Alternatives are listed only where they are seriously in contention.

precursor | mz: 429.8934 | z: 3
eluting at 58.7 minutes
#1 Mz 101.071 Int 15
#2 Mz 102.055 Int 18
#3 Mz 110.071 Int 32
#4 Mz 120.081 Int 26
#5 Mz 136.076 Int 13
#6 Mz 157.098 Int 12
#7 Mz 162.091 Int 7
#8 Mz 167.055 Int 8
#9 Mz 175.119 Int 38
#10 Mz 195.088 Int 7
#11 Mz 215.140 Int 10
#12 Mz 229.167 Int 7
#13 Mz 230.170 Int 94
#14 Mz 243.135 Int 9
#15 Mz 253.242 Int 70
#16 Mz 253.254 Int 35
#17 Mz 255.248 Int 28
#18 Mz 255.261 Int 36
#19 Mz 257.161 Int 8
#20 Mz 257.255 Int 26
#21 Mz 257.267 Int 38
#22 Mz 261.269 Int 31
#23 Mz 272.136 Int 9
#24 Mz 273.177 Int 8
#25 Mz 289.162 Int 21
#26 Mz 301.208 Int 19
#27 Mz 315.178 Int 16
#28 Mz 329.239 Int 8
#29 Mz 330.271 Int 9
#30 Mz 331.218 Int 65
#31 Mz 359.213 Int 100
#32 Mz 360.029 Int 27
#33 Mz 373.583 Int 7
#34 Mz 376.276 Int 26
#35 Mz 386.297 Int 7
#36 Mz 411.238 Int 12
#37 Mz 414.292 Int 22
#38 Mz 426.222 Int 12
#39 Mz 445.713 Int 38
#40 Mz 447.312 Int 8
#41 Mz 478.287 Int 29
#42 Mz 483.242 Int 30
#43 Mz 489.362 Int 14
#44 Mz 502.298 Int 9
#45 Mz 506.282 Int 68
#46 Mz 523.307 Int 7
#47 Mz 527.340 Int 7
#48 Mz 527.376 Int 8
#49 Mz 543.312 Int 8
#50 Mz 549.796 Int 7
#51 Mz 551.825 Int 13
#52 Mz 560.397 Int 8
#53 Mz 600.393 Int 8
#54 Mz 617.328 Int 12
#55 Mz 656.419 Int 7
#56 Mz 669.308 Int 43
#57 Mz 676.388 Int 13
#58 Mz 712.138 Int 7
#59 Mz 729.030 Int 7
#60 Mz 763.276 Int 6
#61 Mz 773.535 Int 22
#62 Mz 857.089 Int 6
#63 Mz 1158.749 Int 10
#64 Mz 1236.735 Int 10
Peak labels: 175.119 is y1 +R; 289.162 is y2 +N; 426.222 is y3 +H; 483.242 is y4 +G; 669.308 is y6 +GE; 359.213 is b1 +[TMT6plex]-E; 506.282 is b2 +F; 676.388 is b4 +IG; 272.136 is y2-NH3; 331.218 is a1; 478.287 is a2; 102.055 is immonium E; 110.071 is immonium H; 120.081 is immonium F; 230.170 is tag ion
Assignment: [TMT6plex]-EFIGEGHNR (99%)
Modifications: a TMT 6/10/11-plex tag on the N-terminus | Elemental formula: C53[13C]4H87N16[15N]O17 | Calculated monoisotopic mass: 1286.6570 Da | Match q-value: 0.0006 | Protein match: Double-stranded RNA-binding protein Staufen (MGAL_10B023572, A0A8B6F9X6) | Protein positions: 321-329 | Organism: Mytilus galloprovincialis | Order taken from the database: none

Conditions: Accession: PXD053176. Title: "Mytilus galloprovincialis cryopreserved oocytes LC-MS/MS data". The analysed material came from Mytilus galloprovincialis. The sample: material: oocytes; multiplexed conditions: seawater control, DMSO 1.5 M, ethylene glycol 1.5 M, each cryoprotectant with flash freezing or monitored slow freezing; fraction: 2. The peptides result from digestion with trypsin. Acquired on LTQ Orbitrap Elite.